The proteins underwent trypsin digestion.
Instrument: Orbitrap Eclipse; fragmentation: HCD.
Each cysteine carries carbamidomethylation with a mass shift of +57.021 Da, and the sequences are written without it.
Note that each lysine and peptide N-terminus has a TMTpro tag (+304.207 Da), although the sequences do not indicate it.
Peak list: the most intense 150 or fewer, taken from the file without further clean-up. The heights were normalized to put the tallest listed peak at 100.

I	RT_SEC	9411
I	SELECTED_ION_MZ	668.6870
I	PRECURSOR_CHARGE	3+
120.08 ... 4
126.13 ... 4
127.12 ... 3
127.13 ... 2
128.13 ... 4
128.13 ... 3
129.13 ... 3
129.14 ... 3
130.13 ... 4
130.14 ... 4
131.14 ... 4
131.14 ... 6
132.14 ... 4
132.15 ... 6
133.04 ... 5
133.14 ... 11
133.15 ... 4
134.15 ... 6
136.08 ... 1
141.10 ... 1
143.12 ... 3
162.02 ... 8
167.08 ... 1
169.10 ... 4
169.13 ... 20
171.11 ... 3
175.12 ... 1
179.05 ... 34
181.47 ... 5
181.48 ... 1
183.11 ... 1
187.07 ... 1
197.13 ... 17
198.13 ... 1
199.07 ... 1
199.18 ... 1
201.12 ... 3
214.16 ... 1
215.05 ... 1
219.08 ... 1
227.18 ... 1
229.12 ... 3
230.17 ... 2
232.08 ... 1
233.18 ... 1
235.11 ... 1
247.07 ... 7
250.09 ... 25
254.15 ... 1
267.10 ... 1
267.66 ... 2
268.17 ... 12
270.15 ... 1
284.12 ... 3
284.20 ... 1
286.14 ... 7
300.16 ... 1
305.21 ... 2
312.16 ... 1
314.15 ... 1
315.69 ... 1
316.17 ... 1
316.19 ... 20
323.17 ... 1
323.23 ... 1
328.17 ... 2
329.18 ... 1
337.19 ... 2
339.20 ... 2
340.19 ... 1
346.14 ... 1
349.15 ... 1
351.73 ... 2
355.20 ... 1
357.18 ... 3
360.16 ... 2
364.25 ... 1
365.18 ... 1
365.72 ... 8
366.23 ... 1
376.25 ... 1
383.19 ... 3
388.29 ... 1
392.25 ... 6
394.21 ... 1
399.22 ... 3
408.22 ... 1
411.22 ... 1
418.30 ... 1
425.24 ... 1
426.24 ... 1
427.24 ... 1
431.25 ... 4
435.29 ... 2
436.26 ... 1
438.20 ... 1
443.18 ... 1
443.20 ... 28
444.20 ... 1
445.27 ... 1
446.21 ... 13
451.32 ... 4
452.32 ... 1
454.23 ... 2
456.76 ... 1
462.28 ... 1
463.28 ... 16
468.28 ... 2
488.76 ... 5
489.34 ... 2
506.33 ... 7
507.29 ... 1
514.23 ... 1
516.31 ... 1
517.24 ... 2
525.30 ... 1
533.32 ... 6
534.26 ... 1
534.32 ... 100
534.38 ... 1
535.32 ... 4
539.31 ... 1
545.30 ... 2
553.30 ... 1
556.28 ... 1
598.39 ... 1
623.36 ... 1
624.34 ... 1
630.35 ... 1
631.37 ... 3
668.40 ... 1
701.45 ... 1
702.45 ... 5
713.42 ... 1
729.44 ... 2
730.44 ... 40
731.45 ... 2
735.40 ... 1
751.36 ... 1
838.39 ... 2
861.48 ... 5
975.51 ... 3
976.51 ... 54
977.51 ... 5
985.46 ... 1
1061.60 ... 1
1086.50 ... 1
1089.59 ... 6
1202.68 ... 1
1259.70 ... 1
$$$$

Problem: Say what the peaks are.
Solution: tag reporter at 126.13; tag reporter at 127.12; tag reporter at 127.13; tag reporter at 128.13; tag reporter at 128.13; tag reporter at 129.13; tag reporter at 129.14; tag reporter at 130.13; tag reporter at 130.14; tag reporter at 131.14; tag reporter at 131.14; tag reporter at 132.14; tag reporter at 132.15; imm(C(cam)) at 133.04; tag reporter at 133.14; tag reporter at 133.15; tag reporter at 134.15; internal AP-28 at 141.10; internal LG-28 at 143.12; internal AP at 169.10; internal PV-28 at 169.13; internal LG at 171.11; y1 at 179.05; internal DA at 187.07; internal PV at 197.13; internal PV 13C at 198.13; internal LL-28 at 199.18; internal DL-28 at 201.12; internal MD-28 at 219.08; internal LL at 227.18; internal DL at 229.12; y2-18 at 232.08; internal MD at 247.07; y2 at 250.09; internal APV at 268.17; internal DAP at 284.12; internal LLG at 284.20; internal GLD at 286.14; internal LDA at 300.16; whole tag at 305.21; internal PVM at 328.17; internal AAPV at 339.20; internal VMD at 346.14; y3 at 349.15; internal GLDA at 357.18; internal MDL at 360.16; a1 at 364.25; internal DAPV at 383.19; b1 at 392.25; internal DLLG at 399.22; a2 at 435.29; internal PVMD at 443.20; internal PVMD 13C at 444.20; b2-18 at 445.27; y4 at 446.21; b2 at 463.28; a3 at 506.33; b3-18 at 516.31; y5 at 517.24; b3 at 534.32; b3 13C at 535.32; internal PVMDL at 556.28; b4 at 631.37; a5 at 702.45; b5 at 730.44; b5 13C at 731.45; b6 at 861.48; b7 at 976.51; b7 13C at 977.51; a8 at 1061.60; b8 at 1089.59; b9 at 1202.68; b10 at 1259.70

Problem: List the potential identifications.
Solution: SAAPVMDLLGLDAPVAC
Chance of being right: 99%

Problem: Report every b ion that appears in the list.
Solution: b1, b2, b3, b4, b5, b6, b7, b8, b9 and b10.

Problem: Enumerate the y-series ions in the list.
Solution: y1, y2, y3, y4 and y5.

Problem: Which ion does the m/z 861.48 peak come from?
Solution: m/z 861.48 represents b6, namely the first 6 residues (SAAPVM), charge 1+.